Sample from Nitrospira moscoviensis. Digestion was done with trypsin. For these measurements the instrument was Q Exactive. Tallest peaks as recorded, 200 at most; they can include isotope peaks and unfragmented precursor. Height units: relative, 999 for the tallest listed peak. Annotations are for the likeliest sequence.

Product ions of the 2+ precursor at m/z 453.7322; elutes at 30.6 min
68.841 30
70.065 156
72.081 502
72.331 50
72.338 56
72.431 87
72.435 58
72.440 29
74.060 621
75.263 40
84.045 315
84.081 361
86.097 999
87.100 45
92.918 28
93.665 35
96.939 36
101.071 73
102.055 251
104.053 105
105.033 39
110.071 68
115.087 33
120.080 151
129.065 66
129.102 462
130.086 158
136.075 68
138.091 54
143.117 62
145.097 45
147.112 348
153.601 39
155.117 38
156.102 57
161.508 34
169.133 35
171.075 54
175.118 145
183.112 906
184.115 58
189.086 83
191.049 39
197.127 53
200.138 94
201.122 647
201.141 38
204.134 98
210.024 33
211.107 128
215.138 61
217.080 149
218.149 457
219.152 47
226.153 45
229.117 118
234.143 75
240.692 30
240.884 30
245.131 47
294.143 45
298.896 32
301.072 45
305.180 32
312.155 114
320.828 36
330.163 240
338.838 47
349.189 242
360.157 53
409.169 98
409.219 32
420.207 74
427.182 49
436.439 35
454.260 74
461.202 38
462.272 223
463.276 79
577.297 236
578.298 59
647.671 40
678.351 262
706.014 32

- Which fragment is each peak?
  72.08 [immonium V], 74.06 [immonium T], 84.05 [immonium E-H2O], 84.08 [immonium K-NH3], 86.10 [immonium L/I], 87.10 [immonium L/I M+1], 102.06 [a1], 104.05 [immonium M], 129.10 [y1-H2O], 130.09 [y1-NH3], 147.11 [y1], 189.09 [int TD-CO], 200.14 [y2-H2O], 201.12 [a2], 211.11 [b2-H2O], 217.08 [int TD], 218.15 [y2], 219.15 [y2 M+1], 229.12 [b2], 245.13 [int LM], 312.16 [b3-H2O], 330.16 [b3], 349.19 [y3], 360.16 [int DLM], 427.18 [b4-H2O], 461.20 [int TDLM], 462.27 [y4], 463.28 [y4 M+1], 577.30 [y5], 578.30 [y5 M+1], 678.35 [y6]

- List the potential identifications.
  EVTDLMAK (confidence 99%)